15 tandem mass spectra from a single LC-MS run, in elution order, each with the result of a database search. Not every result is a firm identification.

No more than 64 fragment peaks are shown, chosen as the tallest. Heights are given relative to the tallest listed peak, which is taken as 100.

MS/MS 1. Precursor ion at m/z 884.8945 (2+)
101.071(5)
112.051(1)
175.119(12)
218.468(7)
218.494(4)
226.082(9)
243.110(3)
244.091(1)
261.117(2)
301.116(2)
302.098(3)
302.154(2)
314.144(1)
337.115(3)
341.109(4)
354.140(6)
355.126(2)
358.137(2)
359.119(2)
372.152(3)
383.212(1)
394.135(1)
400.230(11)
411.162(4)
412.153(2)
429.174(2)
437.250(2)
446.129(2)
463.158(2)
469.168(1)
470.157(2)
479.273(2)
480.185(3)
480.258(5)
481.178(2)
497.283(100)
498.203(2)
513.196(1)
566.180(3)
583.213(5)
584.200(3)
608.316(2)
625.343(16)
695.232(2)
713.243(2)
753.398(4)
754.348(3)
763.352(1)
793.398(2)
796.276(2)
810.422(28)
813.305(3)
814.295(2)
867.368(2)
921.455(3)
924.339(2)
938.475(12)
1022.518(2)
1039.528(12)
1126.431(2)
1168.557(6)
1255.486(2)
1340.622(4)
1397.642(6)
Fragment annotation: 497.283 -> y(4), 810.422 -> y(7), 625.343 -> y(5), 1039.528 -> y(9), 938.475 -> y(8), 175.119 -> y(1), 400.230 -> y(3), 226.082 -> b(2)-H2O, 1397.642 -> y(12), 354.140 -> b(3)-H2O, 583.213 -> b(5)-H2O, 480.258 -> y(4)-NH3, 101.071 -> immonium Q, 1340.622 -> y(11), 411.162 -> b(4)-H2O, 753.398 -> y(6), 341.109 -> int(GD[Carbamidomethyl]E-H2O), 754.348 -> y(13)-H2O++, 243.110 -> int(NQ), 302.098 -> int(D[Carbamidomethyl]E), 584.200 -> b(5)-NH3, 921.455 -> y(8)-NH3, 372.152 -> b(3), 813.305 -> b(7)-H2O, 355.126 -> b(3)-NH3, 793.398 -> y(7)-NH3, 1255.486 -> b(11)-NH3, 429.174 -> b(4), 608.316 -> y(5)-NH3, 479.273 -> y(4)-H2O, 358.137 -> int(QGD[Carbamidomethyl]), 359.119 -> int(GD[Carbamidomethyl]E), 713.243 -> b(6)-NH3, 1126.431 -> b(10)-H2O, 763.352 -> y(13)++, 244.091 -> b(2), 314.144 -> int(QGQ)
Matches:
1. ENQGD[Carbamidomethyl]ETQGQQPPQR - medium, 75%
Measured neutral mass: 1767.774 Da

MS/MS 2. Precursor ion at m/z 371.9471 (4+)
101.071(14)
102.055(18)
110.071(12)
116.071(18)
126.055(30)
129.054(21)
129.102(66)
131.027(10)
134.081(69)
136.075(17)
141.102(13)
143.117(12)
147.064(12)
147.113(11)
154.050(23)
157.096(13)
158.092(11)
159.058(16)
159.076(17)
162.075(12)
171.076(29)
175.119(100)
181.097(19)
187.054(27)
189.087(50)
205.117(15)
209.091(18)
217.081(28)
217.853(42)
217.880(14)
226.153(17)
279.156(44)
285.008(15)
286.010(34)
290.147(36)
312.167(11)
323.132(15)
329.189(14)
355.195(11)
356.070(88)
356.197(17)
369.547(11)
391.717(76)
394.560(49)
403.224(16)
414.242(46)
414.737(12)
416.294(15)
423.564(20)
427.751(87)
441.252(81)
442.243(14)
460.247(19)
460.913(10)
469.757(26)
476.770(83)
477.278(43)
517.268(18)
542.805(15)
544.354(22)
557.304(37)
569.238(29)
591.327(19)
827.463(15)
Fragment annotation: 129.102 -> y(1)-H2O, 189.087 -> a(2), 394.560 -> y(9)+++, 414.242 -> y(6)++, 217.081 -> b(2), 469.757 -> y(7)-H2O++, 544.354 -> y(4), 423.564 -> y(10)+++, 591.327 -> y(9)++, 102.055 -> immonium E, 416.294 -> y(3), 542.805 -> y(8)++, 827.463 -> y(6), 101.071 -> immonium Q, 147.113 -> y(1)
Matches:
1. SESPKEPE[Carbamidomethyl]QLRK - medium, 70%
Measured neutral mass: 1483.759 Da

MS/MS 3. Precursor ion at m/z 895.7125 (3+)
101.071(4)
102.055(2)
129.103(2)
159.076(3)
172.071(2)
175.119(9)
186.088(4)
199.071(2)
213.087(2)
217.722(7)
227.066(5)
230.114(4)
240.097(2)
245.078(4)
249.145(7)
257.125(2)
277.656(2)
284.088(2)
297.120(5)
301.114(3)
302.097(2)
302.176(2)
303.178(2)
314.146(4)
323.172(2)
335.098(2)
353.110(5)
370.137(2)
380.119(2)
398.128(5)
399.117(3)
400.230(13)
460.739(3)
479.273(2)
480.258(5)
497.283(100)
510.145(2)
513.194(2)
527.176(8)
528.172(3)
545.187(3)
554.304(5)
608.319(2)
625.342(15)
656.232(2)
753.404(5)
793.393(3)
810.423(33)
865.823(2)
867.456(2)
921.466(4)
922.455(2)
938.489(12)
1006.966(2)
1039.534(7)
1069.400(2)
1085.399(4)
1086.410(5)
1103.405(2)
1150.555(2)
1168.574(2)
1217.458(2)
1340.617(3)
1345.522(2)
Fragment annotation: 497.283 -> y(4), 810.423 -> y(7), 625.342 -> y(5), 400.230 -> y(3), 938.489 -> y(8), 175.119 -> y(1), 527.176 -> b(5)-H2O, 249.145 -> y(4)++, 1039.534 -> y(9), 227.066 -> b(2)-H2O, 480.258 -> y(4)-NH3, 398.128 -> b(4)-H2O, 753.404 -> y(6), 1086.410 -> b(19)-NH3++, 245.078 -> b(2), 1085.399 -> b(9)-H2O, 230.114 -> int(TQ), 921.466 -> y(8)-NH3, 101.071 -> immonium Q, 186.088 -> int(QG), 314.146 -> int(QGQ), 1340.617 -> y(12), 399.117 -> b(4)-NH3, 545.187 -> b(5), 793.393 -> y(7)-NH3, 301.114 -> int(GNE), 608.319 -> y(5)-NH3, 172.071 -> int(GN), 1168.574 -> y(10), 302.097 -> b(3), 1345.522 -> b(11), 284.088 -> b(3)-H2O, 1103.405 -> b(9), 303.178 -> y(2), 479.273 -> y(4)-H2O, 1217.458 -> b(10), 323.172 -> int(QPP), 865.823 -> b(15)-NH3++, 257.125 -> int(QQ), 1150.555 -> y(10)-H2O, 102.055 -> a(1)
Matches:
1. EDGNEE[Carbamidomethyl]DKENQGDETQGQQPPQR - very low, 25%
2. EDGNEEDKE[Carbamidomethyl]NQGDETQGQQPPQR - very low, 25%
3. EDGNEED[Carbamidomethyl]KENQGDETQGQQPPQR - very low, 20%
Measured neutral mass: 2684.116 Da

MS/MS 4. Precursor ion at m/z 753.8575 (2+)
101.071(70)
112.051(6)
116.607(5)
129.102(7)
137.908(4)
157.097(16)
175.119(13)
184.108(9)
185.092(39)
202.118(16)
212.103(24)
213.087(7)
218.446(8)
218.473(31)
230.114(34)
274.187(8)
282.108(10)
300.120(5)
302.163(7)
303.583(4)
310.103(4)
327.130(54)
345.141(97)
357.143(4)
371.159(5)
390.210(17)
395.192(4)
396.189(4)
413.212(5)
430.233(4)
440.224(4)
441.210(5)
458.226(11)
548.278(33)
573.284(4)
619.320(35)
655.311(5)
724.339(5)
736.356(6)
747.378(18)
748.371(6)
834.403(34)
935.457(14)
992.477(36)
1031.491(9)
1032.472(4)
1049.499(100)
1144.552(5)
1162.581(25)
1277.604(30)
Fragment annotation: 1049.499 -> y(11), 345.141 -> b(3), 101.071 -> a(1), 327.130 -> b(3)-H2O, 992.477 -> y(10), 619.320 -> y(6), 834.403 -> y(8), 230.114 -> b(2), 548.278 -> y(5), 1277.604 -> y(13), 1162.581 -> y(12), 212.103 -> b(2)-H2O, 747.378 -> y(7), 390.210 -> y(3), 202.118 -> a(2), 935.457 -> y(9), 175.119 -> y(1), 458.226 -> b(4), 1031.491 -> y(11)-H2O, 655.311 -> b(7)-H2O, 430.233 -> a(4), 1032.472 -> y(11)-NH3, 573.284 -> y(12)-NH3++
Matches:
1. [Carbamidomethyl]-ATDLGGTSQAGTSQR - medium, 70%
Measured neutral mass: 1505.700 Da

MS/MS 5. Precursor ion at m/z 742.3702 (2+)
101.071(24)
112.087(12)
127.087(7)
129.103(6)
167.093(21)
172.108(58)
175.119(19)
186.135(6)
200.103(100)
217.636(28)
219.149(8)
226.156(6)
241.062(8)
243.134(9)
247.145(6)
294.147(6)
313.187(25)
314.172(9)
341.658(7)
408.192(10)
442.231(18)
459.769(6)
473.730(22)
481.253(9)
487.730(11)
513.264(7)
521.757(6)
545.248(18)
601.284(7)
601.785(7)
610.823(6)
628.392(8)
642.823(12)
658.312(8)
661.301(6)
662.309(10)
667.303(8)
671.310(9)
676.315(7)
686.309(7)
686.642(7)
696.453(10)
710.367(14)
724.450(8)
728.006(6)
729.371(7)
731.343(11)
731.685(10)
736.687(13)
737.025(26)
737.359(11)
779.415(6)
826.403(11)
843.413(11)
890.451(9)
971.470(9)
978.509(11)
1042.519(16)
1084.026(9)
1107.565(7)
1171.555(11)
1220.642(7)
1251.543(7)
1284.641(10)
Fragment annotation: 200.103 -> b(2), 172.108 -> a(2), 313.187 -> b(3), 101.071 -> a(1), 442.231 -> b(4), 545.248 -> y(4), 1042.519 -> y(9), 710.367 -> p-CH4SO++, 642.823 -> y(11)++, 1171.555 -> y(10), 826.403 -> b(8), 737.359 -> b(7)-H2O, 843.413 -> y(7), 978.509 -> y(9)-CH4SO, 408.192 -> y(3), 1284.641 -> y(11), 481.253 -> y(4)-CH4SO, 971.470 -> y(8), 243.134 -> int(LE), 314.172 -> int(ALE), 1220.642 -> y(11)-CH4SO, 729.371 -> y(6), 513.264 -> b(5), 294.147 -> y(2), 610.823 -> y(11)-CH4SO++, 129.103 -> y(1)-H2O, 521.757 -> y(9)++, 779.415 -> y(7)-CH4SO
Matches:
1. [Carbamidomethyl]-AALEAQNALHNM[Oxidation]K - medium, 70%
Measured neutral mass: 1482.726 Da

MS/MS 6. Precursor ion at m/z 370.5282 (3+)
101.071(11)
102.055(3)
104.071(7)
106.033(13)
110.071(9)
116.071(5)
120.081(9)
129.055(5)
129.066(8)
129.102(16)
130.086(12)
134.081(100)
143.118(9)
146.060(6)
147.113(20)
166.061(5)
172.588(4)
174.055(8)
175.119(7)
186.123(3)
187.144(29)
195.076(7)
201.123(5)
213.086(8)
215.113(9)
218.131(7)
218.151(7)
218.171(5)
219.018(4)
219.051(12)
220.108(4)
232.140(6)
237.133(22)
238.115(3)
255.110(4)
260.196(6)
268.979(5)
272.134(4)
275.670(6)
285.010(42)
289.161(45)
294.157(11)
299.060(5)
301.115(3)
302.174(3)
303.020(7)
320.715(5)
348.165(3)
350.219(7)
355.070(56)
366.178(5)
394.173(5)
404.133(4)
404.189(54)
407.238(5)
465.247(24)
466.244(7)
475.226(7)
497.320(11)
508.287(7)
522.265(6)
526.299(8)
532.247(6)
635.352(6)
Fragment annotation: 404.189 -> y(3), 465.247 -> b(4), 237.133 -> b(2), 110.071 -> immonium H, 215.113 -> y(2)-NH3, 475.226 -> y(4), 175.119 -> y(1), 350.219 -> b(3), 232.140 -> y(2), 532.247 -> y(5), 635.352 -> b(6), 366.178 -> int(HID), 238.115 -> y(4)++, 301.115 -> int(GAD[Carbamidomethyl])
Matches:
1. VHIDIGAD[Carbamidomethyl]GR - very low, 30%
Measured neutral mass: 1108.563 Da

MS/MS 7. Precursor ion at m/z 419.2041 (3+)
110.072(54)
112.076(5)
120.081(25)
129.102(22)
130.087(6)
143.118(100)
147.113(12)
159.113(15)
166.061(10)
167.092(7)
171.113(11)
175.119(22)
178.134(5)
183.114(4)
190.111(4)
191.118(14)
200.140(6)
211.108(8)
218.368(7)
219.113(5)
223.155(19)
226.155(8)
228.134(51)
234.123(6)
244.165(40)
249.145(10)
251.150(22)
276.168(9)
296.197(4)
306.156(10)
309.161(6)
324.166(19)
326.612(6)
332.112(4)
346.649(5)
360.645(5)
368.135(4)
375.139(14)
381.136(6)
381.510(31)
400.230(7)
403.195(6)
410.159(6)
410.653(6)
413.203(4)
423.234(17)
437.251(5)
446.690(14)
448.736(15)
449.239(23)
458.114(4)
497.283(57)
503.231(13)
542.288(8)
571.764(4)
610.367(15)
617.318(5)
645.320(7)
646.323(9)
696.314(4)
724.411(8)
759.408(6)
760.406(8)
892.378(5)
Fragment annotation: 110.072 -> immonium H, 381.510 -> y(8)+++, 120.081 -> immonium F, 175.119 -> y(1), 251.150 -> b(2), 223.155 -> a(2), 423.234 -> y(3), 446.690 -> y(6)++, 503.231 -> y(7)++, 276.168 -> y(2), 309.161 -> y(4)++, 617.318 -> y(4), 892.378 -> y(6), 571.764 -> y(8)++, 413.203 -> p-H2O+++
Matches:
1. LHIC[Carbamidomethyl]DH[Carbamidomethyl]FTR - medium, 75%
Measured neutral mass: 1254.590 Da

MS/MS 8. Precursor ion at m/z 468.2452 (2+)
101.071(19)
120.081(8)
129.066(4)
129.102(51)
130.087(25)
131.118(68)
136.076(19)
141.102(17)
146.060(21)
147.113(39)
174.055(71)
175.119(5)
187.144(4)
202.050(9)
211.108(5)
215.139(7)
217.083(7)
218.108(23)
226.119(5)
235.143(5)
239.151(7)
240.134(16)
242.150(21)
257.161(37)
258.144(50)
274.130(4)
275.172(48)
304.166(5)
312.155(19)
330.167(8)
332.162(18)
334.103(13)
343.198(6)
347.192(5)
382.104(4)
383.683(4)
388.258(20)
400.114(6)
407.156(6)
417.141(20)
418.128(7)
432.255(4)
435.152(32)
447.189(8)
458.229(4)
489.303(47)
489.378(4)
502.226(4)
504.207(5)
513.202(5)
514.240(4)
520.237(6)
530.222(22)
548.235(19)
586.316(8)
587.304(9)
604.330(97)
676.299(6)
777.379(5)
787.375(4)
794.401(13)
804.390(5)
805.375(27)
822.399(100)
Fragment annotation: 822.399 -> y(6), 604.330 -> y(5), 129.102 -> y(1)-H2O, 258.144 -> y(2)-NH3, 275.172 -> y(2), 489.303 -> y(4), 147.113 -> y(1), 257.161 -> y(2)-H2O, 435.152 -> int(W[Dioxidation]DT), 805.375 -> y(6)-NH3, 130.087 -> y(1)-NH3, 530.222 -> b(4)-H2O, 242.150 -> int(LQ), 388.258 -> y(3), 417.141 -> int(W[Dioxidation]DT-H2O), 312.155 -> int(DTL-H2O), 548.235 -> b(4), 101.071 -> immonium Q, 332.162 -> b(2), 334.103 -> int(W[Dioxidation]D), 587.304 -> y(5)-NH3, 447.189 -> b(3), 586.316 -> y(5)-H2O, 330.167 -> int(DTL), 217.083 -> int(DT), 215.139 -> int(TL), 520.237 -> a(4), 343.198 -> int(TLQ), 804.390 -> y(6)-H2O, 304.166 -> a(2), 187.144 -> int(TL-CO)
Matches:
1. IW[Dioxidation]DTLQK - fairly high, 90%
Modifications: dioxidation on W2
Formula: C42H66N10O14
Bonds covered: 6 of 6
Measured neutral mass: 934.476 Da

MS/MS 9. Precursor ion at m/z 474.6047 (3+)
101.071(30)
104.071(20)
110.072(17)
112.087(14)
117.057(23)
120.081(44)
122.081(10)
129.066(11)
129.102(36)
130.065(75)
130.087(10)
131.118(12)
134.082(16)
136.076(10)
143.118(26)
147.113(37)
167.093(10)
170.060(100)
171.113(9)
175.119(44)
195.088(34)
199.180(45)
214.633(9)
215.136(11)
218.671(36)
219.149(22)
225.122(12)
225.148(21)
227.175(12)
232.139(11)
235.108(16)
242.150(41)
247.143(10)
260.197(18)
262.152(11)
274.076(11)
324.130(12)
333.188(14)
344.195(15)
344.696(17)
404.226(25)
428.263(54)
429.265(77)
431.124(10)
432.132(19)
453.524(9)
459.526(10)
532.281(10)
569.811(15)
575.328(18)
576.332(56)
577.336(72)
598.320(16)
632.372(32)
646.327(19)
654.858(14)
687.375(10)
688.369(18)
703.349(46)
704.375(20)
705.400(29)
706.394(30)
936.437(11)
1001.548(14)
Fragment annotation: 199.180 -> a(2), 147.113 -> y(1), 129.102 -> y(1)-H2O, 706.394 -> b(6), 688.369 -> b(6)-H2O, 260.197 -> y(2), 110.072 -> immonium H, 344.696 -> b(6)-H2O++, 598.320 -> y(10)++, 569.811 -> y(9)++, 1001.548 -> y(8), 654.858 -> y(11)++, 227.175 -> b(2), 130.087 -> y(1)-NH3
Matches:
1. LLGHE[Carbamidomethyl]VEDVIIK - very low, 20%
2. LLGH[Carbamidomethyl]EVEDVIIK - very low, 10%
3. LLGHEVE[Carbamidomethyl]DVIIK - very low, 5%
Measured neutral mass: 1420.792 Da

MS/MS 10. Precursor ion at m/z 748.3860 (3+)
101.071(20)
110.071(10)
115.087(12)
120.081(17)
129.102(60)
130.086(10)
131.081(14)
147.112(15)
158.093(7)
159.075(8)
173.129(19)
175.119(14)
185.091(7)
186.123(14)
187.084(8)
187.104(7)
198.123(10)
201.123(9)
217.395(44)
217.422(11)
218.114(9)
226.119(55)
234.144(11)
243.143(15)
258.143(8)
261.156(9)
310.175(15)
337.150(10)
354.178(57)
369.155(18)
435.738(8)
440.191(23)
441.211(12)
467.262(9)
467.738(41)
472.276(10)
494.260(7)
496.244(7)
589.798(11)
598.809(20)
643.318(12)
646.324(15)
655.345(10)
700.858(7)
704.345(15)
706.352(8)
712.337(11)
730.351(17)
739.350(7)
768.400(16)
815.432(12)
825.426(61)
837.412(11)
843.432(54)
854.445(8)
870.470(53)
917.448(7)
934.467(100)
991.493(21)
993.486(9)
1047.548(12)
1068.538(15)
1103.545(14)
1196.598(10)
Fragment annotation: 934.467 -> y(8), 825.426 -> b(7)-H2O, 129.102 -> y(1)-H2O, 354.178 -> int(PQQ), 843.432 -> b(7), 870.470 -> y(8)-CH4SO, 467.738 -> y(8)++, 101.071 -> immonium Q, 598.809 -> b(10)++, 120.081 -> immonium F, 730.351 -> b(6), 147.112 -> y(1), 1068.538 -> b(9), 1047.548 -> y(9), 441.211 -> int(PSQQ), 643.318 -> b(5), 837.412 -> y(7), 234.144 -> y(2), 589.798 -> b(10)-H2O++, 712.337 -> b(6)-H2O, 1196.598 -> b(10), 655.345 -> b(11)++, 130.086 -> y(1)-NH3, 110.071 -> immonium H, 467.262 -> int(LPQQ), 435.738 -> y(8)-CH4SO++, 494.260 -> y(4), 917.448 -> y(8)-NH3, 700.858 -> y(12)++
Matches:
1. FSH[Carbamidomethyl]LTSLPQQLPSQQLM[Oxidation]SK - medium, 65%
2. [Carbamidomethyl]-FSHLTSLPQQLPSQQLM[Oxidation]SK - very low, 5%
Measured neutral mass: 2242.136 Da

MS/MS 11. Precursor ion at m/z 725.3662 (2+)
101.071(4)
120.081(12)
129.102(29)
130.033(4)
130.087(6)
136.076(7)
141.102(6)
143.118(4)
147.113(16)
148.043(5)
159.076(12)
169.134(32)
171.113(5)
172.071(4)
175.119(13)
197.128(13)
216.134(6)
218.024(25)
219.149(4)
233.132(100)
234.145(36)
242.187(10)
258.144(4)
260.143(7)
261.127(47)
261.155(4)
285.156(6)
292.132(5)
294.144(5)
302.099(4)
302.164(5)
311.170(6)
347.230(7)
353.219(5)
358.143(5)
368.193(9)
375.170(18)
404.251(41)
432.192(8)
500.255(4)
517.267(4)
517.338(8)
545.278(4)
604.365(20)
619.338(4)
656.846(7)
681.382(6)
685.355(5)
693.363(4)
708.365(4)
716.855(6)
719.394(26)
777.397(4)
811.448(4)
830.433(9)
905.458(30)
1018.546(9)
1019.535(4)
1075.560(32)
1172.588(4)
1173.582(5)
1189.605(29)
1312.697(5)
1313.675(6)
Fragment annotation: 233.132 -> a(2), 261.127 -> b(2), 404.251 -> y(4), 234.145 -> y(2), 1075.560 -> y(10), 905.458 -> y(8), 129.102 -> y(1)-H2O, 1189.605 -> y(11), 719.394 -> y(7), 604.365 -> y(6), 375.170 -> b(3), 147.113 -> y(1), 197.128 -> b(2)-CH4SO, 1018.546 -> y(9), 368.193 -> b(4)-CH4SO, 432.192 -> b(4), 517.338 -> y(5), 347.230 -> y(3), 311.170 -> b(3)-CH4SO, 130.087 -> y(1)-NH3, 716.855 -> p-NH3++, 285.156 -> int(LNG), 216.134 -> y(2)-H2O, 171.113 -> int(GL), 358.143 -> b(3)-NH3, 1173.582 -> y(11)-NH3 M+1, 143.118 -> int(GL-CO), 1172.588 -> y(11)-NH3, 693.363 -> p-CH4SO++, 545.278 -> b(5), 258.144 -> int(SIG), 302.099 -> int(E[Carbamidomethyl]D), 172.071 -> int(NG)
Matches:
1. M[Oxidation]LNGLE[Carbamidomethyl]DSIGLSK - fairly high, 90%
Modifications: oxidation on M1 and carbamidomethylation on E6
Formula: C60H104N16O23S
Bonds covered: 11 of 12
Measured neutral mass: 1448.718 Da

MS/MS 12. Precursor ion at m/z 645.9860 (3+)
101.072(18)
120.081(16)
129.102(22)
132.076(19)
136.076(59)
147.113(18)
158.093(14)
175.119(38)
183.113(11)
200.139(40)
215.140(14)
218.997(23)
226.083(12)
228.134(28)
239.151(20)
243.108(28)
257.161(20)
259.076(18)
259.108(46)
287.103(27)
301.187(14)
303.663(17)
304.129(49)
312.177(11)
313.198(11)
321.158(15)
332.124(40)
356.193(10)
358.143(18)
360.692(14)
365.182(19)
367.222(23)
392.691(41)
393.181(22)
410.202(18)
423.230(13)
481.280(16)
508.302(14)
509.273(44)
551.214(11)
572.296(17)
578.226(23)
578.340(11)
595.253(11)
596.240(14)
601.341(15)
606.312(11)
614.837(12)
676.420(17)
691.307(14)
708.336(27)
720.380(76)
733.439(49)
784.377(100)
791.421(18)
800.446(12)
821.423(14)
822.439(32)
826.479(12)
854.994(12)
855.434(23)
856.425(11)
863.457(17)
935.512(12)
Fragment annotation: 784.377 -> y(6), 720.380 -> y(6)-CH4SO, 136.076 -> immonium Y, 392.691 -> y(6)++, 332.124 -> b(2)-NH3, 175.119 -> y(1), 708.336 -> b(5)-H2O, 101.072 -> immonium Q, 572.296 -> y(4), 321.158 -> a(2), 508.302 -> y(4)-CH4SO, 360.692 -> y(6)-CH4SO++, 596.240 -> b(4)-NH3, 821.423 -> b(6)-H2O, 158.093 -> a(1), 595.253 -> b(4)-H2O, 312.177 -> y(2), 356.193 -> int(LNQ)
Matches:
1. [Carbamidomethyl]-QYYTLLNQAPDM[Oxidation]LHR - very low, 30%
Measured neutral mass: 1934.936 Da

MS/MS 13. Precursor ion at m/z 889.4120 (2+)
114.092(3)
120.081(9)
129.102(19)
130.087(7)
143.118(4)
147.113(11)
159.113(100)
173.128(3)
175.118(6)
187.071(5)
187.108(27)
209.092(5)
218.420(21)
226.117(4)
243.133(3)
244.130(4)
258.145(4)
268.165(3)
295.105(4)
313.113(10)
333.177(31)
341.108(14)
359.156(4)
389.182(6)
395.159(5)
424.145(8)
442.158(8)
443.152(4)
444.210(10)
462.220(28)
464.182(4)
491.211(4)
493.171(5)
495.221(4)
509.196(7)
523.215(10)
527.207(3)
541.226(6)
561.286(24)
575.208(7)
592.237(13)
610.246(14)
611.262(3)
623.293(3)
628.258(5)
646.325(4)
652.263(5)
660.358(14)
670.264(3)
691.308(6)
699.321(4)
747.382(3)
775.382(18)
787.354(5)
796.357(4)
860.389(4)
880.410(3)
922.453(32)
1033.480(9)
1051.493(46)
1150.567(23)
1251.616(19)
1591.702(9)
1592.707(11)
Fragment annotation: 159.113 -> a(2), 1051.493 -> y(9), 922.453 -> y(8), 333.177 -> y(3), 462.220 -> y(4), 187.108 -> b(2), 561.286 -> y(5), 1150.567 -> y(10), 129.102 -> y(1)-H2O, 1251.616 -> y(11), 775.382 -> y(7), 660.358 -> y(6), 610.246 -> b(7)-H2O, 341.108 -> int(GDGE[Dehydrated]), 147.113 -> y(1), 1592.707 -> y(15) M+1, 444.210 -> y(4)-H2O, 1591.702 -> y(15), 1033.480 -> y(9)-H2O, 120.081 -> immonium F, 509.196 -> b(6)-H2O, 130.087 -> y(1)-NH3, 187.071 -> int(EG), 628.258 -> b(7), 787.354 -> y(15)-H2O++, 244.130 -> b(3), 796.357 -> y(15)++, 226.117 -> b(3)-H2O, 491.211 -> int(VEFD), 258.145 -> y(2)-H2O, 359.156 -> b(4), 880.410 -> p-H2O++, 527.207 -> b(6)
Matches:
1. SVGDGE[Dehydrated]TVEFDVVEGEK - medium, 75%
2. SVGD[Dehydrated]GETVEFDVVEGEK - very low, 15%
Measured neutral mass: 1776.809 Da

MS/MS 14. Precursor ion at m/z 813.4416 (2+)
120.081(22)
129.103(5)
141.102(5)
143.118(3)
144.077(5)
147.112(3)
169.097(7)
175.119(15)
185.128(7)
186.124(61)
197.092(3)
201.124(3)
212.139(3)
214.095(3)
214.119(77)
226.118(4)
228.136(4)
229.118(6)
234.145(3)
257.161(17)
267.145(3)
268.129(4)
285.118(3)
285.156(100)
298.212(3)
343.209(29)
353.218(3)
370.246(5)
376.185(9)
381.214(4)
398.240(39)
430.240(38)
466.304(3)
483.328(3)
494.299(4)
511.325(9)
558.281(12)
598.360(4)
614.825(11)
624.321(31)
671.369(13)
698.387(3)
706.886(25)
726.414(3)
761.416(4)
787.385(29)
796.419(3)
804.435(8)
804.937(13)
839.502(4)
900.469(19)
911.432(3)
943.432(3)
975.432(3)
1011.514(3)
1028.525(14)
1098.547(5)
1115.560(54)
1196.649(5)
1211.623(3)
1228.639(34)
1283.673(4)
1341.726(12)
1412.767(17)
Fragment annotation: 285.156 -> b(3), 214.119 -> b(2), 186.124 -> a(2), 1115.560 -> y(9), 398.240 -> b(4), 430.240 -> y(4), 1228.639 -> y(10), 624.321 -> y(5), 787.385 -> y(6), 343.209 -> y(3), 706.886 -> y(12)++, 900.469 -> y(7), 257.161 -> a(3), 1412.767 -> y(12), 175.119 -> y(1), 1028.525 -> y(8), 804.937 -> p-H2O++ M+1, 671.369 -> y(11)++, 558.281 -> y(9)++, 1341.726 -> y(11), 614.825 -> y(10)++, 511.325 -> b(5), 804.435 -> p-H2O++, 185.128 -> int(AL), 169.097 -> int(PA), 141.102 -> int(PA-CO), 1196.649 -> b(10), 370.246 -> a(4), 381.214 -> b(4)-NH3, 839.502 -> b(8), 268.129 -> b(3)-NH3, 1283.673 -> b(11), 494.299 -> b(5)-NH3, 598.360 -> b(6), 201.124 -> int(LS), 197.092 -> b(2)-NH3, 298.212 -> int(ALL), 483.328 -> a(5), 267.145 -> b(3)-H2O, 1211.623 -> y(10)-NH3, 726.414 -> b(7)
Matches:
1. NVALLSQLYH[Carbamidomethyl]SPAR - fairly high, 90%
Modifications: carbamidomethylation on H10
Formula: C72H116N22O21
Bonds covered: 11 of 13
Measured neutral mass: 1624.869 Da

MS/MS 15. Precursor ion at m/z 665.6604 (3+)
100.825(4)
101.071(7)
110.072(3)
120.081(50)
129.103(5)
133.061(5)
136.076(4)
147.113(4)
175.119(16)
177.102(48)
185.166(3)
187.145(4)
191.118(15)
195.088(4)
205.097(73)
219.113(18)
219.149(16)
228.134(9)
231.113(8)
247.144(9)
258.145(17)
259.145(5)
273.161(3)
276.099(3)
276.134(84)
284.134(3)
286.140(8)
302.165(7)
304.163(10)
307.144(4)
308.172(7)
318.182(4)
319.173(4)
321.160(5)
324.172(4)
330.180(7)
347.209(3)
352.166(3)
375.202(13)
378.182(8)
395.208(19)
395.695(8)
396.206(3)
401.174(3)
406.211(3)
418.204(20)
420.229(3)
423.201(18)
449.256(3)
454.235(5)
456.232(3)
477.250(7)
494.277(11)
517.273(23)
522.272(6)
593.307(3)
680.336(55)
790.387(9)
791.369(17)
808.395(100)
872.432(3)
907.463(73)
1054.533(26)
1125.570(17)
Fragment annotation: none
Matches: no reliable match
Measured neutral mass: 1993.959 Da

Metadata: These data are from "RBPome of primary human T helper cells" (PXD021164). The sample originates from Homo sapiens. Recorded for this sample: material: CD4+ T helper cells (TH0 culture); treatment: UV crosslinking; extract: oligo-dT RNA interactome capture eluate, RNase treated. Protease for the digest: trypsin. Fragmentation was carried out by HCD, with Q Exactive HF as the instrument.